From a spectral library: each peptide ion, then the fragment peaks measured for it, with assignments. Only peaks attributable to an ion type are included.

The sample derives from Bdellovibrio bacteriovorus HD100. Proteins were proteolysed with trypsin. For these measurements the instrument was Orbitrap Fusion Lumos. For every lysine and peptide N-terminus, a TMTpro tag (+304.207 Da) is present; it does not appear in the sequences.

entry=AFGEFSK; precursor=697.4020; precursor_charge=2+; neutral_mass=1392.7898
mass/charge|RelativeIntensity|annotation
305.2141|76|whole tag
348.2563|27|a1
376.2514|100|b1
451.3199|87|y1
495.3236|14|a2
523.3198|38|b2
538.3514|60|y2
580.3414|21|b3
681.3868|24|a4
685.4160|53|y3
688.3929|21|precursor-H2O²⁺
709.3816|69|b4
814.4648|17|y4
828.4623|13|a5
856.4496|36|b5
871.4844|47|y5
943.4828|38|b6
1018.5477|42|y6
Chance of being right: 0.99